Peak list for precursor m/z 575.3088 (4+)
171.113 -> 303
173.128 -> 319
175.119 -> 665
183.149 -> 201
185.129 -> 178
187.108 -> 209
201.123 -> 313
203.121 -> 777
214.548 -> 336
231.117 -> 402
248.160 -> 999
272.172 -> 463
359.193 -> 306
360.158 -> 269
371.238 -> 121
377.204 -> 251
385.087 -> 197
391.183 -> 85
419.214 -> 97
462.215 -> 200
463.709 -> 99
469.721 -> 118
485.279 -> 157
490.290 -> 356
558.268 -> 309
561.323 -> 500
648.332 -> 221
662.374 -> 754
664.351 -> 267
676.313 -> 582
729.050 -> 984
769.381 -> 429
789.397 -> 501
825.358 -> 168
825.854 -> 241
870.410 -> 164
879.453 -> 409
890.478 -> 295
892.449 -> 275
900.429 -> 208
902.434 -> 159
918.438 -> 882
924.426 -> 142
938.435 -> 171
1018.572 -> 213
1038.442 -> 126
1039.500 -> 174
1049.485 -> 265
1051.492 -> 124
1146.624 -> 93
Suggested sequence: LGGANKEMTHLQKEVTAIETK
How sure: confident
Elemental formula: C98H168N28O33S; Calculated mass: 2297.2049 Da; Explained intensity: 39%; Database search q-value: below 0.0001; Source protein: Structural maintenance of chromosomes protein 1A (Smc1a, Q9CU62); Location: 898-918; Protein's organism: Mus musculus; Order not fixed by the main ion series: G3-K6, E7-T9, T20-K21
Identified fragments: {"171.113": "b2", "248.160": "y2", "359.193": "y3-H2O", "377.204": "y3", "490.290": "y4", "561.323": "y5", "662.374": "y6", "729.050": "y20^3+", "769.381": "b14^2+", "879.453": "y15^2+", "890.478": "y8", "902.434": "b9", "1018.572": "y9", "1039.500": "b10", "1146.624": "y10"}

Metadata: Taxon: Mus musculus. Sample conditions: material: nuclear extract; extract: GFP-trap immunoprecipitate. The sample was digested using trypsin. Setup: Q Exactive HF-X, HCD.